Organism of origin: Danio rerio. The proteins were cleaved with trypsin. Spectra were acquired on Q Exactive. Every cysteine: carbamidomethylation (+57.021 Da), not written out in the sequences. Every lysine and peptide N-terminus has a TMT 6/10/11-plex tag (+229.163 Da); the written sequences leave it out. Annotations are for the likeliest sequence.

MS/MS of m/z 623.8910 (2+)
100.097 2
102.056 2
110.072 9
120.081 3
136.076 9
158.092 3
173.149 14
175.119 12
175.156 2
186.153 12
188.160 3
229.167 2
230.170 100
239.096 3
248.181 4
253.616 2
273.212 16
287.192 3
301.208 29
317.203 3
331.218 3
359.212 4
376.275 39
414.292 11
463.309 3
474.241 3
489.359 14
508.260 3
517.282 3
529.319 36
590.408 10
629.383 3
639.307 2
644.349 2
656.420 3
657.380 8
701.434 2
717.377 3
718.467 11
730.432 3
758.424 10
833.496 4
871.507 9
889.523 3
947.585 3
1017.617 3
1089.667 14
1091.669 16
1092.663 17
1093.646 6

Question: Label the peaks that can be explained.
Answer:
376.275,y1
489.359,y2
590.408,y3
718.467,y4
833.496,y5
301.208,b1
414.292,b2
529.319,b3
657.380,b4
758.424,b5
871.507,b6
701.434,y4-NH3
273.212,a1
629.383,a4
730.432,a5
230.170,whole tag

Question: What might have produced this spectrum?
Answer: ALDQTLK
ID confidence: confident, 99%
Also possible: none in contention

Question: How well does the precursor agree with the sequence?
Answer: Referenced to the computed m/z of 623.8922, the error is -1.9 ppm.

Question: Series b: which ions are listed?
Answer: b1, b2, b3, b4, b5 and b6.